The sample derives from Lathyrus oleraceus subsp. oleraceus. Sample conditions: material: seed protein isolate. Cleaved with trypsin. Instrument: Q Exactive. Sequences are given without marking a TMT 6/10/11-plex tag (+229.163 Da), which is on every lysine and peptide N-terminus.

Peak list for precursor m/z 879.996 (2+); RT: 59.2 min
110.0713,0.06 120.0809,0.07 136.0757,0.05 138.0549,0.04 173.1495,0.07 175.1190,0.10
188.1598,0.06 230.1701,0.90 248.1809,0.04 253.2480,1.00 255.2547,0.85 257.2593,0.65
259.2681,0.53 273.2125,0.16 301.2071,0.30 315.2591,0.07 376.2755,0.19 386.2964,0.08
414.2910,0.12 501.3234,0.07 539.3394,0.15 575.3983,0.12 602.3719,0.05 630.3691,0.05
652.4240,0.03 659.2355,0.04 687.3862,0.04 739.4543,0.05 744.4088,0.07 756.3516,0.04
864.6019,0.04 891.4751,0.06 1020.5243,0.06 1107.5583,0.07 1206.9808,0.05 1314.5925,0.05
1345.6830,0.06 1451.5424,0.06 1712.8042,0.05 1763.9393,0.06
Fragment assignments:
imm(F)	120.0809
imm(Y)	136.0757
cleaved tag	230.1701
a1	273.2125
b1	301.2071
y1	376.2755
a2	386.2964
b2	414.2910
b3	501.3234
y2	539.3394
a4	602.3719
b4	630.3691
y3	652.4240
b5	687.3862
y4	739.4543
b6	744.4088
b7	891.4751
b8	1020.5243
b9	1107.5583
y10	1345.6830
Best candidate: AISEGGFESLYK [90%]
Chemical formula: C75[13C]8H129N15[15N]2O24
Bond coverage: 11 of 11
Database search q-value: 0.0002
From protein: GRAM domain-containing protein (KIW84_033158, A0A9D5B3C0)
Residues: 141-152
Measured neutral mass: 1757.977 Da
Residues the ladder does not order: none